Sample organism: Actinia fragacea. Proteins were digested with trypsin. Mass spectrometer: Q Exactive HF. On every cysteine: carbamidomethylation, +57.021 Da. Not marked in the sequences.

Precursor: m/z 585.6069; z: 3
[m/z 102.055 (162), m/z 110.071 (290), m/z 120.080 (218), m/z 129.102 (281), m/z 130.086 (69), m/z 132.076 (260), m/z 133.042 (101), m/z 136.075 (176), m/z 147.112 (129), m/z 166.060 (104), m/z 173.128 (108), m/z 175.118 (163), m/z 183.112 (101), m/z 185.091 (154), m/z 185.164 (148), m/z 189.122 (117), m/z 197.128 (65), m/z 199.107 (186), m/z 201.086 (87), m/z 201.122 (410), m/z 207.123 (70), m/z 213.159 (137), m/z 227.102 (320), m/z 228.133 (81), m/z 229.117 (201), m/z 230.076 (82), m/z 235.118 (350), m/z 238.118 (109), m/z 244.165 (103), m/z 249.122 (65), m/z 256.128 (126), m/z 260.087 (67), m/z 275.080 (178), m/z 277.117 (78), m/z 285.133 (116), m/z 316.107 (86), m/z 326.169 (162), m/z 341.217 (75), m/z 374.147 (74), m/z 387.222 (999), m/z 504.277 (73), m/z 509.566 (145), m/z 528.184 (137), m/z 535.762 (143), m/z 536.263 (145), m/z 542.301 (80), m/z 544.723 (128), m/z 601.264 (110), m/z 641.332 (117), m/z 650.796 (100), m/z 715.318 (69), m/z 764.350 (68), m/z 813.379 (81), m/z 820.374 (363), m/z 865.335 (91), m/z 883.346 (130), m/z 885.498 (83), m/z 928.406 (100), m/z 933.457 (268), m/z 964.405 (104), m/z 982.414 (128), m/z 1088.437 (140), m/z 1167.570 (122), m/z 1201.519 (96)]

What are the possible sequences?
VEPEVLCDGDHSLER [very high, 99%]

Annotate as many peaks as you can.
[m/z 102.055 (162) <imm E>, m/z 110.071 (290) <imm H>, m/z 120.080 (218) <?>, m/z 129.102 (281) <?>, m/z 130.086 (69) <?>, m/z 132.076 (260) <?>, m/z 133.042 (101) <imm C(cam)>, m/z 136.075 (176) <?>, m/z 147.112 (129) <?>, m/z 166.060 (104) <?>, m/z 173.128 (108) <?>, m/z 175.118 (163) <y1+>, m/z 183.112 (101) <?>, m/z 185.091 (154) <?>, m/z 185.164 (148) <?>, m/z 189.122 (117) <?>, m/z 197.128 (65) <?>, m/z 199.107 (186) <?>, m/z 201.086 (87) <?>, m/z 201.122 (410) <a2+>, m/z 207.123 (70) <?>, m/z 213.159 (137) <?>, m/z 227.102 (320) <?>, m/z 228.133 (81) <?>, m/z 229.117 (201) <b2+>, m/z 230.076 (82) <?>, m/z 235.118 (350) <?>, m/z 238.118 (109) <?>, m/z 244.165 (103) <?>, m/z 249.122 (65) <?>, m/z 256.128 (126) <?>, m/z 260.087 (67) <?>, m/z 275.080 (178) <?>, m/z 277.117 (78) <?>, m/z 285.133 (116) <?>, m/z 316.107 (86) <?>, m/z 326.169 (162) <b3+>, m/z 341.217 (75) <?>, m/z 374.147 (74) <?>, m/z 387.222 (999) <?>, m/z 504.277 (73) <y4+>, m/z 509.566 (145) <y13+++>, m/z 528.184 (137) <?>, m/z 535.762 (143) <?>, m/z 536.263 (145) <b5-H2O+>, m/z 542.301 (80) <?>, m/z 544.723 (128) <y9++>, m/z 601.264 (110) <y10++>, m/z 641.332 (117) <y5+>, m/z 650.796 (100) <y11++>, m/z 715.318 (69) <y12++>, m/z 764.350 (68) <?>, m/z 813.379 (81) <y7+>, m/z 820.374 (363) <?>, m/z 865.335 (91) <?>, m/z 883.346 (130) <?>, m/z 885.498 (83) <?>, m/z 928.406 (100) <y8+>, m/z 933.457 (268) <?>, m/z 964.405 (104) <?>, m/z 982.414 (128) <?>, m/z 1088.437 (140) <y9+>, m/z 1167.570 (122) <?>, m/z 1201.519 (96) <y10+>]